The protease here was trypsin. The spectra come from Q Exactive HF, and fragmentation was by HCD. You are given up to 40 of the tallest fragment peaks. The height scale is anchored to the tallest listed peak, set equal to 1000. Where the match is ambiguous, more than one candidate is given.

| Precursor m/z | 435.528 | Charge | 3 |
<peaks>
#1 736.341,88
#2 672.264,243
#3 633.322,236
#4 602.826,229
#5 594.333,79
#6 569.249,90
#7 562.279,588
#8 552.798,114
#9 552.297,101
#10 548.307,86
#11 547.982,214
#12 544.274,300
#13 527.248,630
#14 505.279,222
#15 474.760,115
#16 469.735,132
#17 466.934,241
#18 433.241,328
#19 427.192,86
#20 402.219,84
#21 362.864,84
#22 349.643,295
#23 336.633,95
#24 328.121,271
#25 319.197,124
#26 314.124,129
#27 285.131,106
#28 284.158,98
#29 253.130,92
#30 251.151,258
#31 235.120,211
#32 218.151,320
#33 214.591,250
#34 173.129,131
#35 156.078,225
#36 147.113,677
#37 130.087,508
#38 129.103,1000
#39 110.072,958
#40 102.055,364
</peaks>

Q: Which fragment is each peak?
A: y1-H2O = 129.103, immonium H = 110.072, y1 = 147.113, y5 = 562.279, y1-NH3 = 130.087, immonium E = 102.055, y4 = 433.241, y2 = 218.151, y5-H2O = 544.274, b6-NH3++ = 328.121, b2 = 251.151, b6 = 672.264, y6 = 633.322, y3 = 319.197, b5++ = 285.131, b6++ = 336.633, b5 = 569.249, y7 = 736.341

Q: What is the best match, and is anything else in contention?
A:
1. IHM[Oxidation]GNCAENTAK (secure, 99%)

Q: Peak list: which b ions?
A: b2, b5 and b6.

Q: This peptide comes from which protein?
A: Acetyl-CoA acetyltransferase, mitochondrial (Acat1, Q8QZT1), residues 188 to 199.

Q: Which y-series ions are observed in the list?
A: y1, y2, y3, y4, y5, y6 and y7.

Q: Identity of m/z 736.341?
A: m/z 736.341 is labelled y7, which refers to the last 7 residues (CAENTAK), charge 1+.